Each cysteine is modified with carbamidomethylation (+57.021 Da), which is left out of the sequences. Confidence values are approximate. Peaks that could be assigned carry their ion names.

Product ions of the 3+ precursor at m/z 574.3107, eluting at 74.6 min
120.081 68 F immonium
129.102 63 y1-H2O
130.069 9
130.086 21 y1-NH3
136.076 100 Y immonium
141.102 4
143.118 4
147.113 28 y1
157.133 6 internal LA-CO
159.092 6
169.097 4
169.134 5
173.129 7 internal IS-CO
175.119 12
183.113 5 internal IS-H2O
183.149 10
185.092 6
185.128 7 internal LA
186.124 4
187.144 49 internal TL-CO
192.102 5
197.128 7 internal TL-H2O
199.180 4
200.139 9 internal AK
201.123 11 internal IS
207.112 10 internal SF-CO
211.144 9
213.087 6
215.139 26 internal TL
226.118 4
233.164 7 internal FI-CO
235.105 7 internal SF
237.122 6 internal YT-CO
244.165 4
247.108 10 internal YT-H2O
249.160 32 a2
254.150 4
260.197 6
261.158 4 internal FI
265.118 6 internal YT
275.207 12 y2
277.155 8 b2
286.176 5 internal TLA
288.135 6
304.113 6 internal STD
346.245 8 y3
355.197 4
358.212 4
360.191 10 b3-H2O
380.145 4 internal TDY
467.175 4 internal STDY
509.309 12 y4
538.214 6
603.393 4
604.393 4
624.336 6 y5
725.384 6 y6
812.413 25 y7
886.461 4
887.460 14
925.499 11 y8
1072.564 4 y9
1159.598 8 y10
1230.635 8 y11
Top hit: IYTLASFISTDYAKK (0.99)
Formula: C81H125N17O24 | Precursor error: +1.1 ppm | Bonds covered: 12 of 14 | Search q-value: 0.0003 | Organism: Treponema denticola | Residues whose order the peaks leave open: I1-Y2, T3-L4

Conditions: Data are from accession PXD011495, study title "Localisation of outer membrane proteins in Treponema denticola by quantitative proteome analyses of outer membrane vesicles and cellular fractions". Sample from Treponema denticola ATCC 35405. Experimental condition: strain: ATCC 35405. Proteins were proteolysed with trypsin. Spectra from Q Exactive.